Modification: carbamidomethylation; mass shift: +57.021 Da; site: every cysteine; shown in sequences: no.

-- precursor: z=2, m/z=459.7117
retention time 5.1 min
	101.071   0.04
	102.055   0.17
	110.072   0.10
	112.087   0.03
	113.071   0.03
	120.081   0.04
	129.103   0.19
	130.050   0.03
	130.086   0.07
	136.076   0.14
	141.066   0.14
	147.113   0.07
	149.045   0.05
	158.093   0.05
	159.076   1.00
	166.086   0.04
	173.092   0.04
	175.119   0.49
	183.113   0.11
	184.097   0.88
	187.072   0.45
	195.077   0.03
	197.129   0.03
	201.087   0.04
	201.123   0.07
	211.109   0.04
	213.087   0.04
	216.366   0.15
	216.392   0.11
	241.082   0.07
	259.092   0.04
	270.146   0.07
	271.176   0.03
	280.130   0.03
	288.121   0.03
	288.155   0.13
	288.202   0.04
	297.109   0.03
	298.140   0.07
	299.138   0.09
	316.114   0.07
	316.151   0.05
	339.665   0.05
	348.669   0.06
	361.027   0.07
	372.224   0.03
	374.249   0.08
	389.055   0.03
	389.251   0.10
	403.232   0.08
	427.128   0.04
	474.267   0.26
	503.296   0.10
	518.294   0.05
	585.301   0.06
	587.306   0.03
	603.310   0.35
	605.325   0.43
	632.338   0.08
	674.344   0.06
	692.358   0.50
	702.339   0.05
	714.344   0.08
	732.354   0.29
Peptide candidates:
#1 DAEEAK(succ)R (98%)
Mods: succinylation on K6
Chemical formula: C36H59N11O17
Mass error: -0.2 ppm
Bonds covered: 5 of 6
Observed mass: 917.409 Da
Annotation: 159.08 [a2], 175.12 [y1], 187.07 [b2], 603.31 [y4], 732.35 [y5], 474.27 [y3], 102.06 [immonium E], 403.23 [y2], 714.34 [y5-H2O], 316.11 [b3], 585.30 [y4-H2O], 158.09 [y1-NH3], 288.12 [a3], 112.09 [immonium R-NH3]

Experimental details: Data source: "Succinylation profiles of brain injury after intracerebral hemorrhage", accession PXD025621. The biological material was derived from Mus musculus. The sample: strain: C57BL/6; material: brain tissue; treatment: sham (saline injection); time: 3 days after surgery; extract: succinyllysine-enriched peptides. Enzymatic digestion was performed using trypsin. The mass spectrometer used was Q Exactive HF, with HCD as the fragmentation method.